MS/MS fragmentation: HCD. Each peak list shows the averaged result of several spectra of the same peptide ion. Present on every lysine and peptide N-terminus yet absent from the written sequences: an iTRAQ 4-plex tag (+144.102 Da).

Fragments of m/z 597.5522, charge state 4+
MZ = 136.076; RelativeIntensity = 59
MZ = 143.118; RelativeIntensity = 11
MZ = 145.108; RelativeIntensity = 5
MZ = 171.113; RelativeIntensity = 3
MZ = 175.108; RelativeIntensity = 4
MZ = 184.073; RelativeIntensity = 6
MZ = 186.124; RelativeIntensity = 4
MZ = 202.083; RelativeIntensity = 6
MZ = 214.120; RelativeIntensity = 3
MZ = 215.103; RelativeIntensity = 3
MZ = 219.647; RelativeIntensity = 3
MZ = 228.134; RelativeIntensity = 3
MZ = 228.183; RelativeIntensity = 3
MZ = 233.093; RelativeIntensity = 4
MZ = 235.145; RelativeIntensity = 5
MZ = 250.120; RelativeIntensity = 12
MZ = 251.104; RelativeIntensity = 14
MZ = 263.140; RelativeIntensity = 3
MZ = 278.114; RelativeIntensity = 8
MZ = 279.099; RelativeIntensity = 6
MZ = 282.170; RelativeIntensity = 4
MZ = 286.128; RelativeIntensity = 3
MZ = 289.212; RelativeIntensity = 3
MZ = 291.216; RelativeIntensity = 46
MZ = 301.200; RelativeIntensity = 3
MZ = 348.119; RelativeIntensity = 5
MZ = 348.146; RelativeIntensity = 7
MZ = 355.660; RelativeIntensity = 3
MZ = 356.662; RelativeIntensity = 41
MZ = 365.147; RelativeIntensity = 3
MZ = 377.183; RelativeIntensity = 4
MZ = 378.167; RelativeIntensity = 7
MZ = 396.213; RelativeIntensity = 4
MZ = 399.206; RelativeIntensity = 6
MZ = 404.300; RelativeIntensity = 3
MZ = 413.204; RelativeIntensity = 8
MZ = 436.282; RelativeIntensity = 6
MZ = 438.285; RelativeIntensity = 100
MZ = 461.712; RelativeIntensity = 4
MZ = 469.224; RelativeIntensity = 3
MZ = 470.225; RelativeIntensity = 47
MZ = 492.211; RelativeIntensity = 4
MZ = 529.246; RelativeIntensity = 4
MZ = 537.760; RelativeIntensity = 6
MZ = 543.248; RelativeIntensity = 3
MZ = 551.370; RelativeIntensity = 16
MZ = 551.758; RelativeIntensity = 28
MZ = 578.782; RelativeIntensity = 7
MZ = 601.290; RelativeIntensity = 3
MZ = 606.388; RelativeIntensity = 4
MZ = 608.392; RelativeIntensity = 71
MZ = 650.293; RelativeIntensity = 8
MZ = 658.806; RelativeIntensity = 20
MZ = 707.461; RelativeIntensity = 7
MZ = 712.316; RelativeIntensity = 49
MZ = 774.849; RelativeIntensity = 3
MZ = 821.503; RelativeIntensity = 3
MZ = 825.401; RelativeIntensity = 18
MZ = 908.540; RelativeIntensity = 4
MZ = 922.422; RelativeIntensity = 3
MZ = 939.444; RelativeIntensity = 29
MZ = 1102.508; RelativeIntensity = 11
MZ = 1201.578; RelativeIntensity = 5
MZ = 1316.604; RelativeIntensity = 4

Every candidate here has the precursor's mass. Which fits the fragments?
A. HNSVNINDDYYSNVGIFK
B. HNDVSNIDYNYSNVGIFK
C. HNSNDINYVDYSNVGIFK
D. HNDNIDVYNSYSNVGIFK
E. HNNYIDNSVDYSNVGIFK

Pick C, HNSNDINYVDYSNVGIFK. Matched b and y ion counts: 12 for A, 12 for B, 22 for C, 13 for D and 17 for E.

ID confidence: 0.99
Annotated peaks:
438.285	y_2
608.392	y_4
136.076	imm Y
712.316	b_5
470.225	b_7^2
291.216	y_1
356.662	b_5^2
939.444	b_7
551.758	b_8^2
658.806	b_10^2
825.401	b_6
551.370	y_3
251.104	int YS
250.120	int NY-28
143.118	int GI-28
1102.508	b_8
650.293	b_10-17^2
278.114	int NY
413.204	b_6^2
348.146	b_5-17^2
378.167	int YVD
707.461	y_5
279.099	int DY
184.073	int NS-18
202.083	int NS
145.108	intact tag
1201.578	b_9
235.145	int YV-28
461.712	b_7-17^2
377.183	int NYV
282.170	b_1
1316.604	b_10
186.124	int NV-28
908.540	y_7
233.093	int YS-18
396.213	b_2
492.211	int NYVD
601.290	b_9^2
263.140	int YV
214.120	int NV
543.248	b_8-17^2
171.113	int GI
228.134	int IN
821.503	y_6
219.647	y_2^2
365.147	int YSN
774.849	b_12-18^2
922.422	b_7-17
215.103	int VD